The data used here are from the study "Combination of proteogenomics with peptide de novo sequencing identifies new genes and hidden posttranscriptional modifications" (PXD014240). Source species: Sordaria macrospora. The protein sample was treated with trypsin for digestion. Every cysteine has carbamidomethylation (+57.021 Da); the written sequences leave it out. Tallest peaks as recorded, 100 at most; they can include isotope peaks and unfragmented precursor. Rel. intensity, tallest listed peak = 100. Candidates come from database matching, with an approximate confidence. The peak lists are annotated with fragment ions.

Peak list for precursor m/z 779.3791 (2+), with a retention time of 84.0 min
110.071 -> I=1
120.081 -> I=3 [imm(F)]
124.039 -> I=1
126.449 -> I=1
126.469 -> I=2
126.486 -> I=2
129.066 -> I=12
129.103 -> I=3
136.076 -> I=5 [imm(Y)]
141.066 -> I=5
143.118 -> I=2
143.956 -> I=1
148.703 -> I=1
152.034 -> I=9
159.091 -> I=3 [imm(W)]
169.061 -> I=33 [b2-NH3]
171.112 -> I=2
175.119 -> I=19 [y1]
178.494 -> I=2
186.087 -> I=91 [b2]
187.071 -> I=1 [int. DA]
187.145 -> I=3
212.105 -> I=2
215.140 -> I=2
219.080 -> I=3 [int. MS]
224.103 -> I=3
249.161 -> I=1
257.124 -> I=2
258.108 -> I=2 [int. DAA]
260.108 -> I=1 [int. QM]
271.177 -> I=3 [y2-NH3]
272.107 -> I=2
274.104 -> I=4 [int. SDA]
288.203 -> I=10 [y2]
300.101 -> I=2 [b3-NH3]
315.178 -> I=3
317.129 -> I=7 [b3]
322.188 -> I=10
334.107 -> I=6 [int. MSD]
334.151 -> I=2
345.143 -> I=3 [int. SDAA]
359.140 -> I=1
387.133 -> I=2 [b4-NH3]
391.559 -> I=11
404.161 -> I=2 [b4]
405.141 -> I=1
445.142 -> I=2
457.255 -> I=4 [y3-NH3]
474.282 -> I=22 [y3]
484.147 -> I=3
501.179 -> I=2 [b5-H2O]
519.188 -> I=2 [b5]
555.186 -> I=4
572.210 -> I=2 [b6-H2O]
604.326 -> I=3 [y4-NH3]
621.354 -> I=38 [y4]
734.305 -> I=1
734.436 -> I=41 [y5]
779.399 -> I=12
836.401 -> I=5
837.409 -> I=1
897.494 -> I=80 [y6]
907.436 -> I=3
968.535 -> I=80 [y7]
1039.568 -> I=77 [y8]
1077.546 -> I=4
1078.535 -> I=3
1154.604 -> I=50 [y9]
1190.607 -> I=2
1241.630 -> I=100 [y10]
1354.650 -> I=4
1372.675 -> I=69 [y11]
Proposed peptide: GQMSDAAYLFWIR
Conf.: 99%
Modifications: none
Elemental formula: C72H104N18O19S
Calculated mass: 1556.7446 Da
Precursor mass error: -0.6 ppm
Bond coverage: 11 of 12
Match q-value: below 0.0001
From protein: Presequence protease, mitochondrial (SMACR_03968, A0A8S9A362)
Species: Sordaria macrospora